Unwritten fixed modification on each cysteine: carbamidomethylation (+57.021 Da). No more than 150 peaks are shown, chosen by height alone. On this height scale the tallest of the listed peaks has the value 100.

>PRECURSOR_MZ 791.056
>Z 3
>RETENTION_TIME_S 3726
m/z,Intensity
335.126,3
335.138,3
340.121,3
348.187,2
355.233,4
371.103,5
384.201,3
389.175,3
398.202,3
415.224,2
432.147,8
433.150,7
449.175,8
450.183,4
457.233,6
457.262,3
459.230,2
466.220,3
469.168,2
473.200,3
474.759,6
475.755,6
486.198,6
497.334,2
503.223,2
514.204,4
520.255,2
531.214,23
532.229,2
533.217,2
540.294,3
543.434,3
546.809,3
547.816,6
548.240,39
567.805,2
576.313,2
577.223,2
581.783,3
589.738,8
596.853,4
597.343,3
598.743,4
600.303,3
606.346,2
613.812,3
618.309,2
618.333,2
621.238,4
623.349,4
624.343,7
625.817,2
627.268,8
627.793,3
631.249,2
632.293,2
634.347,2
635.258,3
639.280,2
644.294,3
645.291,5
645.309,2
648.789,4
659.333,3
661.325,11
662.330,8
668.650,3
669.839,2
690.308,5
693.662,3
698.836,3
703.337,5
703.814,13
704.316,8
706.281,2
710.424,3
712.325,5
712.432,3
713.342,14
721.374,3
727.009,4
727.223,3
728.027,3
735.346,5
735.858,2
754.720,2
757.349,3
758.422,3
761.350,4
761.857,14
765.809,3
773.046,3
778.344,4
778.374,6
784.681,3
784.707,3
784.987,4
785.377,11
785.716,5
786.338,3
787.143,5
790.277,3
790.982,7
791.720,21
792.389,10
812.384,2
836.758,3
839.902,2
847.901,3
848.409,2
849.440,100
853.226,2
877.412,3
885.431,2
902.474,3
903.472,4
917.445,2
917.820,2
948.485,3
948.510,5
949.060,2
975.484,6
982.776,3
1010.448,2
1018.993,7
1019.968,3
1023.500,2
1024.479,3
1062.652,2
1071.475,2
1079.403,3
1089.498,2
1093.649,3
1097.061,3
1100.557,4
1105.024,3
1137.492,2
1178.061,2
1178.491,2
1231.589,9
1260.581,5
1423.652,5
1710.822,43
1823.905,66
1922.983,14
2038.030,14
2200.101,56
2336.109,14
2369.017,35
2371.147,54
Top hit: GNYNVIQIDENYVPEPLEHK 0.99
Modified residues: none | Elemental formula: C106H159N27O35 | Calculated monoisotopic mass: 2370.1492 Da | Explained intensity: 50% | Backbone bonds with an ion: 10 of 19 | Measured neutral mass: 2370.146 Da | Order taken from the database: G1-N2, Q7-I8, D9-N11, P14-E15, P16-K20
Identified fragments: 623.349 y(5); 849.440 y(7); 948.510 y(8); 474.759 y(8)++; 735.346 y(12)++; 1710.822 y(14); 1823.905 y(15); 1922.983 y(16); 2200.101 y(18); 1100.557 y(18)++; 335.138 b(3); 449.175 b(4); 548.240 b(5); 661.325 b(6); 902.474 b(8); 1260.581 b(11); 1423.652 b(12); 903.472 y(15)-H2O++; 432.147 b(4)-NH3; 531.214 b(5)-NH3; 644.294 b(6)-NH3; 885.431 b(8)-NH3; 785.377 prec-NH3+++; 2371.147 prec; 355.233 int(IQI); 703.337 int(PEPLEH); 450.183 b(4) M+1; 662.330 b(6) M+1; 785.716 prec-NH3+++ M+1

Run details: The proteins had been digested by trypsin.